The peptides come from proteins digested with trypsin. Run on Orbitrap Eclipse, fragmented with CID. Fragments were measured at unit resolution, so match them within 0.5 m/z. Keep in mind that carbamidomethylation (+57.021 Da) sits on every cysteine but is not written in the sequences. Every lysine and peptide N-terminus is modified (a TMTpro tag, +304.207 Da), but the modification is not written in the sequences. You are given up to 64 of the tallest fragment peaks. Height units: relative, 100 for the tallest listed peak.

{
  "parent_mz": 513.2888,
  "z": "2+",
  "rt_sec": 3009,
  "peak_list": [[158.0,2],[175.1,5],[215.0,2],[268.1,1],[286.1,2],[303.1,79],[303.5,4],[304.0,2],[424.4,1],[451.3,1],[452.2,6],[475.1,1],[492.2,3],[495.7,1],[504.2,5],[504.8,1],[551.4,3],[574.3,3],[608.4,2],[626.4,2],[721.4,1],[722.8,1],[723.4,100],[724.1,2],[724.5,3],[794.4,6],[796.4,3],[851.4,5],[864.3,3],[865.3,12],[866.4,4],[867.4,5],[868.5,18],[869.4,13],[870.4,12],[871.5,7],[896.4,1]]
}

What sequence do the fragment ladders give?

Converting the precursor at m/z 513.2888 (2+) to neutral mass gives 1024.563 Da.

y series, C-terminal end first, starting from the mass of water plus a proton (19.018):
y1 175.1: +156.1 = R
y 303.1: +128.0 = possibly Q, or A + G (order not shown)
y 574.3: +271.2 = possibly D + R (order not shown)
What is left from the last y ion to MH+: 451.3 = F with the terminal +304.21

b-ion ladder, read starting at the N-terminus, from a single proton (1.007):
b1 452.2: +451.2 = F with the terminal +304.21
b2 551.4: +99.2 = V
b3 608.4: +57.0 = G
b4 723.4: +115.0 = D
b5 794.4: +71.0 = A
b6 851.4: +57.0 = G
What remains between the final b ion and the whole peptide (MH+, less water)? 156.2 = R

FVGDAGR matches; calculated mass 1024.563 Da.

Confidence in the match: secure
Matched peaks: b4 at 723.4, y3 at 303.1, b5 at 794.4, b1 at 452.2, b6 at 851.4, parent-H2O++ at 504.2, y1 at 175.1, y6 at 574.3, b2 at 551.4, y2-NH3 at 215.0, y3-NH3 at 286.1, b3 at 608.4